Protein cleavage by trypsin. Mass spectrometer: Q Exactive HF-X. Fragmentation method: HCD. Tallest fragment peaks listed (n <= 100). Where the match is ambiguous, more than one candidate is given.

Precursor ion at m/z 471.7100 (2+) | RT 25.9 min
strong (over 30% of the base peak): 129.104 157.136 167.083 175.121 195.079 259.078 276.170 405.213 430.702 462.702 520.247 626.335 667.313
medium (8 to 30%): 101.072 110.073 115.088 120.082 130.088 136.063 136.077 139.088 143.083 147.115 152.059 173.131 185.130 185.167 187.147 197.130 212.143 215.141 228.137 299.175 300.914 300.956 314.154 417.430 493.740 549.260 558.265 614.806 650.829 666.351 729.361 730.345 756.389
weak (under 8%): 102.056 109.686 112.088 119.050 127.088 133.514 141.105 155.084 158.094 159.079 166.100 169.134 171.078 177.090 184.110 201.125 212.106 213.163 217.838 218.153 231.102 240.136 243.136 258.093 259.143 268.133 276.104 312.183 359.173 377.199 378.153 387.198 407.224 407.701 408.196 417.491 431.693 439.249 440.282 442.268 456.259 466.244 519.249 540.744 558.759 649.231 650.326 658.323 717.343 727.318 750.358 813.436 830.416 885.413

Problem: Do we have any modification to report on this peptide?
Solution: Yes. To report: oxidation on M2.

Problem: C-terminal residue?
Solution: R = arginine.

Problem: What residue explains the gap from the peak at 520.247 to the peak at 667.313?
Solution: The difference is 147.066, which corresponds to phenylalanine (F), residue mass 147.068.

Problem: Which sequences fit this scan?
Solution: QM[Oxidation]FDETR
ID confidence: 90%

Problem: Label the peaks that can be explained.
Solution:
  175.121 y1
  276.170 y2
  405.213 y3
  520.247 y4
  667.313 y5
  276.104 b2
  158.094 y1-NH3
  259.143 y2-NH3
  212.106 b2-CH4SO
  258.093 b2-H2O
  259.078 b2-NH3
  359.173 b3-CH4SO
  649.231 b5-H2O
  101.072 a1
  462.702 prec-H2O 2+
  102.056 E immonium
  112.088 R-NH3 immonium
  120.082 F immonium

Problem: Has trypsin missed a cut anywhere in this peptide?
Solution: None.

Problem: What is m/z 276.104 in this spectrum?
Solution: m/z 276.104 represents b2, namely the first 2 residues (QM), charge 1+.

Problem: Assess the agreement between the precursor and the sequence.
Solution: Compared with the calculated m/z (471.7029), the error amounts to +15.0 ppm.

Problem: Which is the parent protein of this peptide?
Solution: Glutamate--tRNA ligase (gltX, A0AB35G0R2, Leuconostoc gelidum), residues 310 to 316 (shared; other genes: 1).